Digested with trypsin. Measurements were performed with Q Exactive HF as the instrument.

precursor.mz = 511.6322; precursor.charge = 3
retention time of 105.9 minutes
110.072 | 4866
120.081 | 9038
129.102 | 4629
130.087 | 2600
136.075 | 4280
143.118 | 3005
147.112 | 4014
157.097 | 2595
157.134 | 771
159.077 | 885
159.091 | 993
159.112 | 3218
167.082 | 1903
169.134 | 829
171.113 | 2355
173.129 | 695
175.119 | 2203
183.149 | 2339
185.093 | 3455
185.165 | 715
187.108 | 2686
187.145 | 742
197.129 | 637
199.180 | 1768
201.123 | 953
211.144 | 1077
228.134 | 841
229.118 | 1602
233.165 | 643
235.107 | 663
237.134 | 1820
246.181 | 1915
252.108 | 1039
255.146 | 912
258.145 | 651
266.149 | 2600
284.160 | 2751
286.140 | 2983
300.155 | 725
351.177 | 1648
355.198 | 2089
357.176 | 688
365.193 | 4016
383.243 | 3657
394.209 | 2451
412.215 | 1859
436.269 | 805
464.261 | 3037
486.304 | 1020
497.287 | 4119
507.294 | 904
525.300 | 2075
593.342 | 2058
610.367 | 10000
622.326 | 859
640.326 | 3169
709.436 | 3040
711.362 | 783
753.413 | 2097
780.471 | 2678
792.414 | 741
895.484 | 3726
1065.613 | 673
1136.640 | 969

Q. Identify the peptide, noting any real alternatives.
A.
1. IPSVAGIDAVLNHVK (0.99)

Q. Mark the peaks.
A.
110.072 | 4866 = immonium H
120.081 | 9038 = n/a
129.102 | 4629 = y1-H2O
130.087 | 2600 = y1-NH3
136.075 | 4280 = n/a
143.118 | 3005 = n/a
147.112 | 4014 = y1
157.097 | 2595 = n/a
157.134 | 771 = n/a
159.077 | 885 = n/a
159.091 | 993 = n/a
159.112 | 3218 = n/a
167.082 | 1903 = n/a
169.134 | 829 = n/a
171.113 | 2355 = n/a
173.129 | 695 = n/a
175.119 | 2203 = n/a
183.149 | 2339 = a2
185.093 | 3455 = n/a
185.165 | 715 = n/a
187.108 | 2686 = n/a
187.145 | 742 = n/a
197.129 | 637 = n/a
199.180 | 1768 = n/a
201.123 | 953 = n/a
211.144 | 1077 = b2
228.134 | 841 = int(VAG)
229.118 | 1602 = n/a
233.165 | 643 = n/a
235.107 | 663 = n/a
237.134 | 1820 = n/a
246.181 | 1915 = y2
252.108 | 1039 = n/a
255.146 | 912 = n/a
258.145 | 651 = int(SVA)
266.149 | 2600 = int(PSV-H2O)
284.160 | 2751 = int(PSV)
286.140 | 2983 = int(GID)
300.155 | 725 = int(IDA)
351.177 | 1648 = int(NHV)
355.198 | 2089 = int(PSVA)
357.176 | 688 = int(AGID)
365.193 | 4016 = int(LNH)
383.243 | 3657 = y3
394.209 | 2451 = n/a
412.215 | 1859 = int(PSVAG)
436.269 | 805 = n/a
464.261 | 3037 = int(VLNH)
486.304 | 1020 = n/a
497.287 | 4119 = y4
507.294 | 904 = b6-H2O
525.300 | 2075 = b6
593.342 | 2058 = y5-NH3
610.367 | 10000 = y5
622.326 | 859 = n/a
640.326 | 3169 = n/a
709.436 | 3040 = y6
711.362 | 783 = n/a
753.413 | 2097 = b8
780.471 | 2678 = y7
792.414 | 741 = n/a
895.484 | 3726 = y8
1065.613 | 673 = y10
1136.640 | 969 = y11